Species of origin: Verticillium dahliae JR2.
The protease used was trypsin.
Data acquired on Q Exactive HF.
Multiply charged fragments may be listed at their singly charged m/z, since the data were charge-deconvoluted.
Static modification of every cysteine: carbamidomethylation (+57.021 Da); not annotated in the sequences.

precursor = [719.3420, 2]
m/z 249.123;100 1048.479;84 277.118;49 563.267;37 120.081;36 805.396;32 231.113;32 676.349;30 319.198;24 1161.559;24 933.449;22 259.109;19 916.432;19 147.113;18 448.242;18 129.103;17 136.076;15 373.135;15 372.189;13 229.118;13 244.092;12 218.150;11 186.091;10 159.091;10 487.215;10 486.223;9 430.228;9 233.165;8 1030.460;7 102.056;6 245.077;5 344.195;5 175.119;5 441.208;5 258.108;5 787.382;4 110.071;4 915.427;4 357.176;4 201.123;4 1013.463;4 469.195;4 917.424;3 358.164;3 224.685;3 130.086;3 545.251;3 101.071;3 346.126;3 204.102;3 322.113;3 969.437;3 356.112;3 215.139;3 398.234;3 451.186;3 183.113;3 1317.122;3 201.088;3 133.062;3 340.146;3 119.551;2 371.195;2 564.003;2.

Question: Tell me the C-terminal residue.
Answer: K = lysine.

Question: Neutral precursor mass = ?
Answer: A neutral mass of 1436.669 Da follows from (m/z − 1.00728) × 2.

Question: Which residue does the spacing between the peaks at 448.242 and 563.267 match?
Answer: The gap comes to 115.025. The residue that fits is aspartate (D), residue mass 115.027.

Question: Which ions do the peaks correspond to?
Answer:
ion	m/z
y1	147.113
y2	218.150
y3	319.198
y4	448.242
y5	563.267
y6	676.349
y7	805.396
y8	933.449
y9	1048.479
y10	1161.559
b2	277.118
y1-H2O	129.103
y1-NH3	130.086
y2-NH3	201.123
y4-H2O	430.228
y5-H2O	545.251
y7-H2O	787.382
y8-NH3	916.432
y9-H2O	1030.460
b2-H2O	259.109
b3-H2O	372.189
b4-H2O	487.215
a1	102.056
a2	249.123
internal-ID	229.118
internal-DQ	244.092
internal-DE	245.077
internal-QE	258.108
internal-DET	346.126
internal-IDQ	357.176
internal-EID	358.164
internal-QEI	371.195
internal-DQE	373.135
internal-IDQE	486.223
imm Q	101.071
imm F	120.081

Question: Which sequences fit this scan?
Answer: EFIDQEIDETAK
Confidence in the match: 99%

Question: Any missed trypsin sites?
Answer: No.

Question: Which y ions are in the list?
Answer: y1, y2, y3, y4, y5, y6, y7, y8, y9 and y10.